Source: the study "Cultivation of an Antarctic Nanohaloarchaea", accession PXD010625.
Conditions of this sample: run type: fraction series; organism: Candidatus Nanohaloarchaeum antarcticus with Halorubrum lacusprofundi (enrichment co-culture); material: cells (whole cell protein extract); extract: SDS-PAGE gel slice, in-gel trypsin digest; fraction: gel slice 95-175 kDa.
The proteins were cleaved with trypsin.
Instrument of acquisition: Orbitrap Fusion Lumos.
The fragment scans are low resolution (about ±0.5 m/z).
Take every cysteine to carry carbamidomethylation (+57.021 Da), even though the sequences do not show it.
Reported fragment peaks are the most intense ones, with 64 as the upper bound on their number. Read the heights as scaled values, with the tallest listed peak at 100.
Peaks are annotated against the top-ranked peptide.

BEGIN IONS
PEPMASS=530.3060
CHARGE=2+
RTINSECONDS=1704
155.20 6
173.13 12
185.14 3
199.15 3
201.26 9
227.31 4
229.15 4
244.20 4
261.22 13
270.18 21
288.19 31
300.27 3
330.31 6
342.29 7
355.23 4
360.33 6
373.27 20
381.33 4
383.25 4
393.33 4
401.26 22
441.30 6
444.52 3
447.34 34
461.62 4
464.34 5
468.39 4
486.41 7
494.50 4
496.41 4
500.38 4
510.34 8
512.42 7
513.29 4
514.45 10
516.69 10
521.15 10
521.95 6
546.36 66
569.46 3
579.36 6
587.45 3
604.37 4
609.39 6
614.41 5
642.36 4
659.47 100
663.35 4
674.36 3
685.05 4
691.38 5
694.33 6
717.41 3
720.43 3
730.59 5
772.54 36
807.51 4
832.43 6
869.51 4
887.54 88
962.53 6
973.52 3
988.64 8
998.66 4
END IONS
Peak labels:
659.47: y6+
887.54: y8+
546.36: y5+
772.54: y7+
447.34: y4+
288.19: b3+
401.26: b4+
270.18: b3-H2O+
373.27: a4+
261.22: y2+
173.13: b2+
521.15: p-H2O++
514.45: b5+
988.64: y9+
342.29: y3-H2O+
360.33: y3+
330.31: y6++
155.20: b2-H2O+
496.41: b5-H2O+
383.25: b4-H2O+
244.20: y2-NH3+
869.51: y8-H2O+
First choice: ATDIIVSVNK - 99%
Calculated monoisotopic mass: 1058.5972 Da; Bonds covered: 8 of 9